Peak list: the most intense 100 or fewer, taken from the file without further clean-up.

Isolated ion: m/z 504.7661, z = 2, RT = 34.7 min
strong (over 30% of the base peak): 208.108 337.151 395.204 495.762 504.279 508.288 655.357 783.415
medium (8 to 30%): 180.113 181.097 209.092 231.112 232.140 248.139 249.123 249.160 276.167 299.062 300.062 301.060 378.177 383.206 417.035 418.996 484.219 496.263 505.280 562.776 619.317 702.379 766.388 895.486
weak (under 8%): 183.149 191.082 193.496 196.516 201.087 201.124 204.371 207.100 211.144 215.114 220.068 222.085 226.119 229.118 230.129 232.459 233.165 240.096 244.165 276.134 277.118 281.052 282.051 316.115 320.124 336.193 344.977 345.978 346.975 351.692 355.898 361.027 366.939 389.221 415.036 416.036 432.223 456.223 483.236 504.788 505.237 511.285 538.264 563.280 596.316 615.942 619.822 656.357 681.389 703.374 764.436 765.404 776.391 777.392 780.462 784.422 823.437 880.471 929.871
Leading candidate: QPQFLYGR
Match probability: 0.99
Mods: none | Formula: C47H69N13O12 | Cleavages seen: 6 of 7 | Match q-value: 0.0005 | Protein's organism: Chlorobaculum tepidum
Fragment assignments: p-H2O++ (495.762) | b3-NH3+ (337.151) | b2-H2O+ (208.108) | y6+ (783.415) | y3+ (395.204) | y4+ (508.288) | y5+ (655.357) | y6-NH3+ (766.388) | y2+ (232.140) | b2-NH3+ (209.092) | p-H2O++ 13C (496.263) | y3-NH3+ (378.177) | b4-NH3+ (484.219) | internal QF-CO (248.139) | y6+ 13C (784.422) | y7+ (880.471) | y2-NH3+ (215.114) | y5+ 13C (656.357) | internal QF (276.134) | b4-H2O+ (483.236) | y7-NH3++ (432.223) | b5-H2O+ (596.316) | b2+ (226.119) | internal QFL (389.221)

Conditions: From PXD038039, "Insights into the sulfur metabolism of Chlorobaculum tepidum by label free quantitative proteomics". Sample from Chlorobaculum tepidum TLS. Lysis in S-TRAP buffer, TCEP/IAA, S-TRAP digestion, C18 desalting; nanoLC (C18, 45 min gradient for globules, 180 min for cells) on Orbitrap Fusion Lumos, DDA, HCD. Sample details: material: extracellular sulfur globules; time: 20 hours post incubation. Enzymatic digestion was performed using trypsin. The peptide ions were fragmented by HCD.